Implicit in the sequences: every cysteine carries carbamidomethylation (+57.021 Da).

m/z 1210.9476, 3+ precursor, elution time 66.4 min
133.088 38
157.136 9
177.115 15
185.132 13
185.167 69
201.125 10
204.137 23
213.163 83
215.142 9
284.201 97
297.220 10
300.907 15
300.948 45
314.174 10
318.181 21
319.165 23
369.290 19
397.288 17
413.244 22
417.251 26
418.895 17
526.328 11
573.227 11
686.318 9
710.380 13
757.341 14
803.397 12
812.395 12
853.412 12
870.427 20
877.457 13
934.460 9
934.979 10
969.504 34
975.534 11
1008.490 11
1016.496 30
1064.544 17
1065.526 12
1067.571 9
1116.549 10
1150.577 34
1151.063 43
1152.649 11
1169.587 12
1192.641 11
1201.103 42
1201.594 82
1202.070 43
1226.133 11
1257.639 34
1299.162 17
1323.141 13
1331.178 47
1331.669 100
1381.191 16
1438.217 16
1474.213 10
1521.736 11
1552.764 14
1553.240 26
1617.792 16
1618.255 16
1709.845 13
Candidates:
- VIALEDDNVFLTGDIM(+15.99)DFWRPVYSETAVVN(+0.98)GK, fairly high
Formula: C164H248N38O53S
Intensity explained: 57%
Order not shown by the fragments: V1-I2, G13-I15, F18-V29, G31-K32
Matched peaks:
mz,ion
1331.67,y(23)++
284.20,b(3)+
213.16,b(2)+
1201.59,y(21)++
185.17,a(2)+
1151.06,y(20)++
969.50,b(9)+
1150.58,y(11)-NH3+
1553.24,y(27)++
204.14,y(2)+
319.17,y(3)+
870.43,b(8)+
369.29,a(4)+
397.29,b(4)+
1438.22,y(25)++
1617.79,y(28)++
1381.19,y(24)++
1323.14,y(23)-NH3++
185.13,int. IA
1709.85,y(30)++
877.46,y(15)++
853.41,b(8)-NH3+
1169.59,y(21)-CH4SO++
526.33,b(5)+
1008.49,y(17)++
934.98,y(16)++
1116.55,b(10)+
314.17,int. ALE
157.14,int. IA-CO
215.14,int. LT

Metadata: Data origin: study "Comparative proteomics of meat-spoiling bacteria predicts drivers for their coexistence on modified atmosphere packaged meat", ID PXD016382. Sample conditions: material: bacterial cells; medium: meat simulation medium; time: exponential growth phase. Digestion was done with trypsin. Acquired on Q Exactive HF-X with HCD.